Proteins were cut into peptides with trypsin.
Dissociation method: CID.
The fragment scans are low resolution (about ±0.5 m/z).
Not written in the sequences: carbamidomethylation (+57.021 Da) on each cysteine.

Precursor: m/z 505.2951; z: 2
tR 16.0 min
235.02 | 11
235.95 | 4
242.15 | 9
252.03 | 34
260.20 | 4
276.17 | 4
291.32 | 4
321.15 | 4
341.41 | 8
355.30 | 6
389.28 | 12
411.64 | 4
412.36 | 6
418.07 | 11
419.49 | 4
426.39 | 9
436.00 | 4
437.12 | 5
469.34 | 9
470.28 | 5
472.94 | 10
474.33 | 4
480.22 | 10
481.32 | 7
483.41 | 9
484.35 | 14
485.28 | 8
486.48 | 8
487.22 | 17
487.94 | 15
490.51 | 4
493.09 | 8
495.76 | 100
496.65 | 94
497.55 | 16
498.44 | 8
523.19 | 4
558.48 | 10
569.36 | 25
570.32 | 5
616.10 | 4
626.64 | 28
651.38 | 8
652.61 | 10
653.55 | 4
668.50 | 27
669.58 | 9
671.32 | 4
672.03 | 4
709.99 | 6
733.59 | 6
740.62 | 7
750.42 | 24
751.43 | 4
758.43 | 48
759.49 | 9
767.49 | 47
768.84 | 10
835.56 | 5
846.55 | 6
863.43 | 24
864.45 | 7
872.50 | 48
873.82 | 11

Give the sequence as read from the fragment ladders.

The uncharged mass of the precursor at m/z 505.2951 (2+) is 1008.576 Da.

y-ion series, C-terminus onward, starting at 19.018 (water plus a proton):
y2 260.20: +241.18 = tentatively K/Q + L/I, order unknown
y4 487.22: +227.02 = tentatively A + R, or K/Q + V, or L/I + N, order unknown
y6 671.32: +184.10 = tentatively A + L/I, or P + S, order unknown
y7 758.43: +87.11 = S
y8 872.50: +114.07 = N
Last y ion to MH+: 137.08 = H

Reading from the N-terminal end, the b series starts at a proton (1.007):
b2 252.03: +251.02 = tentatively H + N, order unknown
b ion 523.19: +271.16 = tentatively D + R, order unknown
b ion 651.38: +128.19 = K/Q
b ion 750.42: +99.04 = V
b ion 863.43: +113.01 = L/I
Gap between the last b ion and the whole peptide (MH+, less water): 128.14 = K/Q

Sequence with mass gaps: HNS<184.10>(K/Q)VL(K/Q). L is written for L/I.

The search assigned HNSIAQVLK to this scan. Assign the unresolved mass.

184.10 Da is IA, whose residues add up to 184.121.
The whole peptide comes to 1008.572 Da, against 1008.576 measured.

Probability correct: 99%
Peak identities:
260.20	y2 +LK
487.22	y4 +QV
671.32	y6 +IA
758.43	y7 +S
872.50	y8 +N
252.03	b2 +HN
523.19	b5 +SIA
651.38	b6 +Q
750.42	b7 +V
863.43	b8 +L
242.15	y2-H2O
235.02	b2-NH3
321.15	b3-H2O
751.43	b7 13C
759.49	y7 13C
864.45	b8 13C